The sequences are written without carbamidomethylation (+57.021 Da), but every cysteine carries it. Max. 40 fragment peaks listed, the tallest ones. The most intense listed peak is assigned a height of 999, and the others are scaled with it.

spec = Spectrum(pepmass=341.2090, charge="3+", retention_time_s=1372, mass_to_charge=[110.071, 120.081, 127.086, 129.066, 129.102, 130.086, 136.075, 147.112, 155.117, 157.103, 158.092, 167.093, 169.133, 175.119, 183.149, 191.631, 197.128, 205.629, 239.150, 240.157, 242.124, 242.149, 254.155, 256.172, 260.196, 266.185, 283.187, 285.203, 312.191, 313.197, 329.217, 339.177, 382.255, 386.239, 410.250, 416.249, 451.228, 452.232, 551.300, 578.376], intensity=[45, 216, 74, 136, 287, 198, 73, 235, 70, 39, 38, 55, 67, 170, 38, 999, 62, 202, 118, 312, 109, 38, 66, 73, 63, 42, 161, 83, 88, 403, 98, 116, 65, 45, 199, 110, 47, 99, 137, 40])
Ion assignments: y1 +K at 147.112 | y2 +L at 260.196 | b3 +GVR at 313.197 | b3^2+ at 157.103 | b4 +P at 410.250 | b4^2+ at 205.629 | b5^2+ +P at 254.155 | y1-17 at 130.086 | y3-18 at 329.217 | a2 at 129.102 | a3 at 285.203 | a4 at 382.255
Peptide call: GVRPPAPSLK - 0.99
Modified residues: none | Precursor error: -2.8 ppm | Intensity explained: 35% | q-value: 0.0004 | Protein: Sortilin-related receptor (SORL1, Q92673) | Organism: Homo sapiens | Neutral mass: 1020.605 Da | Order not shown by the fragments: G1-R3, A6-S8

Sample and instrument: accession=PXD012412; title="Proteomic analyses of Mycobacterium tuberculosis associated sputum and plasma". The study's record names Mycobacterium tuberculosis and Homo sapiens. Proteomic survey of sputum and blood plasma from people with active tuberculosis, latent tuberculosis and healthy individuals, aiming to find biomarkers that distinguish infection outcomes. The sample: extract: FASP tryptic digest. The proteins were cleaved with trypsin. Acquisition details: instrument Q Exactive, fragmentation HCD.